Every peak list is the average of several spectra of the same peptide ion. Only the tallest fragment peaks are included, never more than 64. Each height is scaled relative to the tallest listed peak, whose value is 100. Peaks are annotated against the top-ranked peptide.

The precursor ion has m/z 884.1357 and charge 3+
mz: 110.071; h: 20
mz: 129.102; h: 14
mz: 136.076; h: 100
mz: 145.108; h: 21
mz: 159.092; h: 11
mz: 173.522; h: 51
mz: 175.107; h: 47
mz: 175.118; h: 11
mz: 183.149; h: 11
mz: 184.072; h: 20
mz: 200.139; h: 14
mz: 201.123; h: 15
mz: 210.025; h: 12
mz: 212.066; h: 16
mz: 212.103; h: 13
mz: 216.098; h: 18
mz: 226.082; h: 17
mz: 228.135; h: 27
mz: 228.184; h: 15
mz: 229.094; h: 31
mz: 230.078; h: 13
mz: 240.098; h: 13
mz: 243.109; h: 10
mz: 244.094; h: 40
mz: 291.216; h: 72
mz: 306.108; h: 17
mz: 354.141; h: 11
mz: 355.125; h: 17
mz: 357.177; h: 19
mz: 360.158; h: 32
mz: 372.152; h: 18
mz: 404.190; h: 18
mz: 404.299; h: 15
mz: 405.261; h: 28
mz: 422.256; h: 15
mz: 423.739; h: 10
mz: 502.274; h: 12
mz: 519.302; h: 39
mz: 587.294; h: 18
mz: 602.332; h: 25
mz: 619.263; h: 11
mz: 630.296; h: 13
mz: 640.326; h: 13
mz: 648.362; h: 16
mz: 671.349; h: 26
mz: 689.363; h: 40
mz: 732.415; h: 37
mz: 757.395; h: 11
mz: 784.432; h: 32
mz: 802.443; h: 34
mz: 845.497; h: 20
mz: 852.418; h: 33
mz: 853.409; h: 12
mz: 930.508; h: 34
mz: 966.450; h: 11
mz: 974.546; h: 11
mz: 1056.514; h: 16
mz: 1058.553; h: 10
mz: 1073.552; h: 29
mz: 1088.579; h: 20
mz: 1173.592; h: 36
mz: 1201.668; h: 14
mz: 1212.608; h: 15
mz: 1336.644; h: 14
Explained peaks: {"y1 +K[+144.1021]": 291.216, "y2 +N": 405.261, "y3 +N": 519.302, "y5 +NV": 732.415, "y6 +I": 845.497, "y7 +E": 974.546, "y8 +N": 1088.579, "y9 +I": 1201.668, "b4": 602.332, "b5 +S": 689.363, "b6 +I": 802.443, "b7 +Q": 930.508, "b8 +Q": 1058.553, "b9 +D": 1173.592, "b10 +Y": 1336.644, "y3-NH3": 502.274, "y17-NH3²⁺": 1073.552, "b5-H2O": 671.349, "b6-H2O": 784.432, "int. IN-CO": 200.139, "int. SI": 201.123, "int. EN-CO": 216.098, "int. EN-H2O": 226.082, "int. IN": 228.135, "int. NN": 229.094, "int. EN": 244.094, "int. INE": 357.177, "int. QQD": 372.152, "imm(Y)": 136.076, "cleaved tag": 145.108}
First choice: [+144.1021]-ITENSIQQDYIINEINVNNK[+144.1021]
Match confidence: very high, 99%
Modified residues: an iTRAQ 4-plex tag on the N-terminus and an iTRAQ 4-plex tag on K20
Chemical formula: C109[13C]6H188N30[15N]2O39
Theoretical neutral mass: 2649.3853 Da

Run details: This one is from Plasmodium falciparum. Fragmentation by HCD.